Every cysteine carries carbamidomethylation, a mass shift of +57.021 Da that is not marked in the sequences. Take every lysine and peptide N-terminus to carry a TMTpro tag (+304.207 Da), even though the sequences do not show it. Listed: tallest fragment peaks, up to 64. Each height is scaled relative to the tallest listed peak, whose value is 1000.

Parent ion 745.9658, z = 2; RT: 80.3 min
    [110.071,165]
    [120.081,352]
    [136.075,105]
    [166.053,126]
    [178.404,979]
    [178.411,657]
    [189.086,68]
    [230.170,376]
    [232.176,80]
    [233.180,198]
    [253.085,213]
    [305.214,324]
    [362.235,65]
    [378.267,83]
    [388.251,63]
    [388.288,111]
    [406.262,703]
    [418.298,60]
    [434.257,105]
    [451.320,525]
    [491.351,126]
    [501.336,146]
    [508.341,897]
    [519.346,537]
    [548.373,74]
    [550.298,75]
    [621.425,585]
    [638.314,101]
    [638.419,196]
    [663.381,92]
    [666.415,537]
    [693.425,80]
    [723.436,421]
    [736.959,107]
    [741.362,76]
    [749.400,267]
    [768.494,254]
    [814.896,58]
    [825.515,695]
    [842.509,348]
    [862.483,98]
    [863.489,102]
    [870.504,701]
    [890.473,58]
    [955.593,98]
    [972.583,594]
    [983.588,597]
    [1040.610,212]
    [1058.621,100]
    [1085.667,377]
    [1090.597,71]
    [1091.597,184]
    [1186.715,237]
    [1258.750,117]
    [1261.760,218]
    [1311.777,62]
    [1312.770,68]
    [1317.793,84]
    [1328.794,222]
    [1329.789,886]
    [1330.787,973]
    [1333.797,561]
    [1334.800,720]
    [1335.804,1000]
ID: TLFGFLGK
Match confidence: near certain, 99%
Mods: only the fixed ones; Elemental formula: C60[13C]14H117N11[15N]4O16; Monoisotopic mass: 1489.9154 Da; Precursor error: +1.1 ppm; Intensity explained: 49%; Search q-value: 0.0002; Species: Homo sapiens; Measured neutral mass: 1489.917 Da; Stretches of unproven order: none
Fragment matches:
immonium F	120.081
intact tag	305.214
a1	378.267
b1	406.262
y1	451.320
a2	491.351
b2-H2O	501.336
y2	508.341
b2	519.346
y3	621.425
a3	638.419
b3	666.415
b4	723.436
precursor-H2O 2+	736.959
y4	768.494
y5	825.515
a5	842.509
b5	870.504
a6	955.593
y6	972.583
b6	983.588
b7	1040.610
y7	1085.667

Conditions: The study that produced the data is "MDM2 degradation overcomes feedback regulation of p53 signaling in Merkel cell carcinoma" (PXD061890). This one is from Homo sapiens. Proteins were proteolysed with trypsin. Fragment spectra were generated by HCD and measured on Orbitrap Fusion Lumos.